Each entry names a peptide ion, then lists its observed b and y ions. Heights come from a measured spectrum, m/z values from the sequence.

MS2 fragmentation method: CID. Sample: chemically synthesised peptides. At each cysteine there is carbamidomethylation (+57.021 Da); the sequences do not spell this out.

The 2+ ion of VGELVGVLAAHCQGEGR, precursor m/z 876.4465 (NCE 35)
286.140	49	b(3)
361.183	13	y(3)
399.224	123	b(4)
418.204	64	y(4)
457.698	16	y(8)^2
493.217	17	y(9)^2
498.292	82	b(5)
546.263	120	y(5)
549.759	36	y(10)^2
555.314	139	b(6)
599.293	28	y(11)^2
627.804	186	y(12)^2
654.382	126	b(7)
677.338	209	y(13)^2
696.359	9	b(14)^2
706.294	400	y(6)
733.880	221	y(14)^2
760.880	12	b(15)^2
767.466	87	b(8)
789.391	35	b(16)^2
798.402	94	y(15)^2
826.912	67	y(16)^2
838.503	141	b(9)
843.353	815	y(7)
909.540	94	b(10)
914.390	778	y(8)
985.427	932	y(9)
1046.599	251	b(11)
1098.511	999	y(10)
1197.579	205	y(11)
1206.630	107	b(12)
1254.601	859	y(12)
1334.688	82	b(13)
1353.669	141	y(13)
1391.710	25	b(14)
1466.753	25	y(14)
1520.753	140	b(15)
1577.774	31	b(16)
1595.796	9	y(15)
1652.817	1	y(16)

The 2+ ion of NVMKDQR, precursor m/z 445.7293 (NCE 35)
175.119	64	y(1)
214.119	45	b(2)
237.131	10	b(4)^2
273.653	16	y(4)^2
303.178	999	y(2)
339.174	76	y(5)^2
345.159	65	b(3)
418.204	213	y(3)
473.254	24	b(4)
546.299	96	y(4)
588.281	819	b(5)
677.340	231	y(5)
716.340	46	b(6)
776.408	9	y(6)

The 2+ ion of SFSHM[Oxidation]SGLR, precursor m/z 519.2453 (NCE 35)
175.119	37	y(1)
230.103	1	b(4)^2
235.108	78	b(2)
288.203	11	y(2)
290.150	2	y(5)^2
322.140	21	b(3)
345.224	64	y(3)
358.679	342	y(6)^2
375.647	6	b(7)^2
402.195	999	y(7)^2
432.189	232	b(8)^2
432.257	232	y(4)
459.199	101	b(4)
475.729	126	y(8)^2
579.292	313	y(5)
606.234	107	b(5)
693.266	35	b(6)
716.351	179	y(6)
750.288	11	b(7)
803.383	387	y(7)
863.372	65	b(8)
950.451	1	y(8)

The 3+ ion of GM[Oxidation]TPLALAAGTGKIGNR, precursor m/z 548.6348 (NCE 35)
175.119	3	y(1)
205.064	70	b(2)
230.137	2	y(4)^2
289.162	10	y(2)
294.185	14	y(5)^2
306.112	73	b(3)
322.696	5	y(6)^2
346.183	10	y(3)
373.219	7	y(7)^2
401.730	16	y(8)^2
403.165	3	b(4)
437.249	20	y(9)^2
459.267	16	y(4)
472.767	49	y(10)^2
516.249	176	b(5)
529.309	83	y(11)^2
564.828	75	y(12)^2
587.286	9	b(6)
587.362	9	y(5)
593.318	3	b(13)^2
621.370	94	y(13)^2
644.384	15	y(6)
649.860	9	b(14)^2
669.896	999	y(14)^2
678.371	10	b(15)^2
700.370	13	b(7)
720.420	584	y(15)^2
735.393	5	b(16)^2
745.432	6	y(7)
771.407	4	b(8)
793.938	4	y(16)^2
802.453	7	y(8)
842.444	1	b(9)
873.490	3	y(9)
899.466	1	b(10)
944.527	2	y(10)
1000.513	1	b(11)
1057.535	1	b(12)
1057.611	1	y(11)
1128.648	1	y(12)
1185.630	1	b(13)

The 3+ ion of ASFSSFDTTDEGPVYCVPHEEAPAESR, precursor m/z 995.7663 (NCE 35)
280.145	1	y(5)^2
306.145	3	b(3)
380.185	1	y(7)^2
391.194	6	y(3)
393.177	18	b(4)
462.231	27	y(4)
480.209	13	b(5)
513.236	83	y(9)^2
559.283	82	y(5)
561.762	138	y(10)^2
611.297	130	y(11)^2
627.277	29	b(6)
630.321	67	y(6)
691.312	225	y(12)^2
742.304	66	b(7)
759.363	48	y(7)
772.844	616	y(13)^2
822.378	9	y(14)^2
843.352	57	b(8)
870.904	443	y(15)^2
888.406	123	y(8)
899.415	999	y(16)^2
963.936	374	y(17)^2
1021.450	439	y(18)^2
1025.465	24	y(9)
1049.447	7	b(19)^2
1059.427	64	b(10)
1071.974	480	y(19)^2
1113.968	31	b(20)^2
1122.497	663	y(20)^2
1122.517	663	y(10)
1178.489	14	b(21)^2
1180.011	673	y(21)^2
1188.469	97	b(11)
1214.008	7	b(22)^2
1221.586	21	y(11)
1245.491	118	b(12)
1253.545	438	y(22)^2
1262.534	2	b(23)^2
1298.053	233	b(24)^2
1340.577	155	y(24)^2
1381.616	18	y(12)
1414.111	8	y(25)^2
1441.612	90	b(14)
1544.680	11	y(13)
1604.675	40	b(15)
1643.748	1	y(14)
1740.801	1	y(15)
1764.706	21	b(16)
1797.823	3	y(16)
1863.774	17	b(17)
1926.865	2	y(17)